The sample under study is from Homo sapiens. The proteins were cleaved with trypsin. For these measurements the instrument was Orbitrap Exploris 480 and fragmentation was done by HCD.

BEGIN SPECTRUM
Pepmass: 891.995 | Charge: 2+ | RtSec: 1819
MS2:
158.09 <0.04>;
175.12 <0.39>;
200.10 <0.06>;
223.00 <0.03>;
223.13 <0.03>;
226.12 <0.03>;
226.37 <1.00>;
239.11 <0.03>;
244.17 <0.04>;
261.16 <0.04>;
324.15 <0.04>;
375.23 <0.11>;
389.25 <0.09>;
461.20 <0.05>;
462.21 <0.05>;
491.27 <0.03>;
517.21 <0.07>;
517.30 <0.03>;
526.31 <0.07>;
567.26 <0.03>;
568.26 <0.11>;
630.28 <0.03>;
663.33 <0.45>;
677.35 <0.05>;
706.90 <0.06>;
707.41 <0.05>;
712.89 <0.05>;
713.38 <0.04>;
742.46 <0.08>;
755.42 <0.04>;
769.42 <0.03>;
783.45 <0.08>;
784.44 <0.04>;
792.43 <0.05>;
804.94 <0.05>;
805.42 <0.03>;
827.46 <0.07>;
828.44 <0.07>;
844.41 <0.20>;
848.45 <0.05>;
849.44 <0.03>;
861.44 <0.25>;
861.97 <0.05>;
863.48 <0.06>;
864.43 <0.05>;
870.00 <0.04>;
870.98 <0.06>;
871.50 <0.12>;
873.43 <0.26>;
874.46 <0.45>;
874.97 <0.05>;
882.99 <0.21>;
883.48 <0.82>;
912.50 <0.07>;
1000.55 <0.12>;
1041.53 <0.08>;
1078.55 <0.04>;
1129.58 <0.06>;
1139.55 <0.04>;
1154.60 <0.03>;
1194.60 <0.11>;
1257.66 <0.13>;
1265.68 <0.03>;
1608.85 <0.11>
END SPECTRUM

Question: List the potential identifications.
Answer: AQLGRKEEELQAALAR 99%

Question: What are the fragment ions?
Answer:
- precursor-NH3++, 883.48
- y1+, 175.12
- precursor-H2O++, 882.99
- y11+, 1257.66
- y8+, 871.50
- y9+, 1000.55
- b15+, 1608.85
- y7+, 742.46
- b7+, 783.45
- b9+, 1041.53
- b8+, 912.50
- b5+, 526.31
- b2+, 200.10
- y10+, 1129.58
- b15++, 804.94
- b12++, 677.35
- b13++, 712.89
- y1-NH3+, 158.09
- b14++, 769.42
- b10+, 1154.60

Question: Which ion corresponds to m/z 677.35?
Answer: The peak at m/z 677.35 is b12++: the first 12 residues (AQLGRKEEELQA), charge 2+.